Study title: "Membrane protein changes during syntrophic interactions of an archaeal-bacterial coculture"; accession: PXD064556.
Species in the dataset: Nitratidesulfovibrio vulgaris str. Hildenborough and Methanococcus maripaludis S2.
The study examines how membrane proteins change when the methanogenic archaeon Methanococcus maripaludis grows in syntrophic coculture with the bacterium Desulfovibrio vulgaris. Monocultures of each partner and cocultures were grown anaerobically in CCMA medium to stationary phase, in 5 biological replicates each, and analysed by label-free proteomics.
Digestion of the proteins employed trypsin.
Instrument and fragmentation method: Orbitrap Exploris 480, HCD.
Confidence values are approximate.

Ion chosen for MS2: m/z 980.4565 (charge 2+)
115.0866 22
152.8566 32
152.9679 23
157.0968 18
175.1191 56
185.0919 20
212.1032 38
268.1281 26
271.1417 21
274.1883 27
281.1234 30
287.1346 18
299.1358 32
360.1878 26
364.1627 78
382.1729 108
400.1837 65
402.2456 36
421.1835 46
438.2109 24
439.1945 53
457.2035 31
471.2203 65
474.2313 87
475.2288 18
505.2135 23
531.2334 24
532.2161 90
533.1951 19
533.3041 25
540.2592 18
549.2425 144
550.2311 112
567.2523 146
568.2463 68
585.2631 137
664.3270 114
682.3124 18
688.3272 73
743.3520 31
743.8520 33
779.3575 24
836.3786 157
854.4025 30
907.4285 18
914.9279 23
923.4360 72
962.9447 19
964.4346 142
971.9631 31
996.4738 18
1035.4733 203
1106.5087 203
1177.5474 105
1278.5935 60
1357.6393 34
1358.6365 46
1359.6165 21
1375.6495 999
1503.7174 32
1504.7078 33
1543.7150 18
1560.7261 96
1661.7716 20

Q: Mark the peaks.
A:
m/z 175.1191: y1 +R
m/z 274.1883: y2 +V
m/z 402.2456: y3 +Q
m/z 664.3270: y5 +MM
m/z 779.3575: y6 +D
m/z 836.3786: y7 +G
m/z 964.4346: y8 +Q
m/z 1035.4733: y9 +A
m/z 1106.5087: y10 +A
m/z 1177.5474: y11 +A
m/z 1278.5935: y12 +T
m/z 1375.6495: y13 +P
m/z 688.3272: y13^2+
m/z 1503.7174: y14 +Q
m/z 1560.7261: y15 +G
m/z 1661.7716: y16 +T
m/z 923.4360: y18^2+ +PS
m/z 212.1032: b3 +GGP
m/z 299.1358: b4 +S
m/z 400.1837: b5 +T
m/z 457.2035: b6 +G
m/z 585.2631: b7 +Q
m/z 682.3124: b8 +P
m/z 854.4025: b10 +TA
m/z 996.4738: b12 +AA
m/z 1357.6393: y13-H2O
m/z 743.3520: y14-H2O^2+
m/z 1543.7150: y15-NH3
m/z 914.9279: y18-NH3^2+
m/z 281.1234: b4-H2O
m/z 382.1729: b5-H2O
m/z 439.1945: b6-H2O
m/z 567.2523: b7-H2O
m/z 907.4285: b11-H2O
m/z 271.1417: a4
m/z 157.0968: int(PS-CO)
m/z 185.0919: int(PS)
m/z 287.1346: int(TGQ)
m/z 471.2203: int(PSTGQ)
m/z 743.8520: y14-H2O^2+ isotope
m/z 1358.6365: y13-H2O isotope
m/z 1504.7078: y14 isotope

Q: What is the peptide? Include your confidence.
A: GGPSTGQPTAAAQGDMMQVR
Match confidence: almost certain

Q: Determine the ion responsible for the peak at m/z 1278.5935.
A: At m/z 1278.5935 the ion is y12, which denotes the last 12 residues (TAAAQGDMMQVR), charge 1+.

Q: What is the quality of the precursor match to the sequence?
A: The error is +2.3 ppm, given a calculated m/z of 980.4542.